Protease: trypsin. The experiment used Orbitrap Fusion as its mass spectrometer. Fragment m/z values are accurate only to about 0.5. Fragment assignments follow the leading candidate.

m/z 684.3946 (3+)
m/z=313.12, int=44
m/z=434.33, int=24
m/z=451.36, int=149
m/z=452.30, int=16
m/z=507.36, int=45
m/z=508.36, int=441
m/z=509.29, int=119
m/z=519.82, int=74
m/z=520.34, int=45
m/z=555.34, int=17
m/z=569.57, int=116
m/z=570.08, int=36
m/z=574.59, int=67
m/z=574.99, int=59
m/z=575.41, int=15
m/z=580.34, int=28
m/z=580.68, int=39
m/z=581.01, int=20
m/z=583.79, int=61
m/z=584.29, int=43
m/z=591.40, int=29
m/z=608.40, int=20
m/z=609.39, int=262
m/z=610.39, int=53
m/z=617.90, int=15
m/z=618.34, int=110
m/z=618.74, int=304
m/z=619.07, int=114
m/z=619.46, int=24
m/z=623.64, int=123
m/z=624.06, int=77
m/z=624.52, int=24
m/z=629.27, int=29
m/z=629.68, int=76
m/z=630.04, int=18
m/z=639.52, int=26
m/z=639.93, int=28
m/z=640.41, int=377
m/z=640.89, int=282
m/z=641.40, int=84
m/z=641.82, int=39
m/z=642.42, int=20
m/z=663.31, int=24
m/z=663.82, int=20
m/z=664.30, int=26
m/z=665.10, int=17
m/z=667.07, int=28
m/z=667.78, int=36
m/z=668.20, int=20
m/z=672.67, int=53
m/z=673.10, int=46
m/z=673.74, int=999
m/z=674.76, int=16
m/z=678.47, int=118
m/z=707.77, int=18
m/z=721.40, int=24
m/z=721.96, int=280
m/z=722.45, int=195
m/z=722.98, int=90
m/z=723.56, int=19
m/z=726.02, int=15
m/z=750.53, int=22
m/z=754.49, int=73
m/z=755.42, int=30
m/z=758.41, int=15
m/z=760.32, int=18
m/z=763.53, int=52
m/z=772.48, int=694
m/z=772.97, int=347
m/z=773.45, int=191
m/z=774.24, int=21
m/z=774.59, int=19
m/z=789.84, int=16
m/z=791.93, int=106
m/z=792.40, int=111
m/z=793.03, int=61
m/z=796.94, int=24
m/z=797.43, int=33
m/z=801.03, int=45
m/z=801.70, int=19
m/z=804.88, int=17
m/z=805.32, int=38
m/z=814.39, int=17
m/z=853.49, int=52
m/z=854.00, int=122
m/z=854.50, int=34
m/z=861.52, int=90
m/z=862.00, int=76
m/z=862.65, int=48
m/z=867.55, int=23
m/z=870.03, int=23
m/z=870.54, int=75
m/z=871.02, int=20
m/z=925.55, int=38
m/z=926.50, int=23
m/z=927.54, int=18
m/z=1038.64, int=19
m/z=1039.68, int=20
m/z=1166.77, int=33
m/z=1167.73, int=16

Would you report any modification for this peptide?
Yes, as follows: a TMTpro tag on the N-terminus and a TMTpro tag on K13.

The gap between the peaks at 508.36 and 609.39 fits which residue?
The residue matching the gap of 101.03 is threonine (T), residue mass 101.05.

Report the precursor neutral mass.
Taking the proton mass 1.00728 off the m/z and then multiplying by 3 gives 2050.162 Da.

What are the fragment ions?
y1 = 451.36, y1 13C = 452.30, y6 2+ = 507.36, y2 = 508.36, y2 13C = 509.29, y3-H2O = 591.40, y3 = 609.39, y3 13C = 610.39, b9 2+ = 640.41, precursor-H2O 3+ = 678.47, b10 2+ = 721.96, y4-H2O = 754.49, y4 = 772.48, b12-H2O 2+ = 791.93, y5-H2O = 867.55, b6 = 925.55, b6 13C = 926.50, b8 = 1166.77, b8 13C = 1167.73

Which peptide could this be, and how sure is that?
* [TMTpro]-ISGSFELQLYTGK[TMTpro] (99%)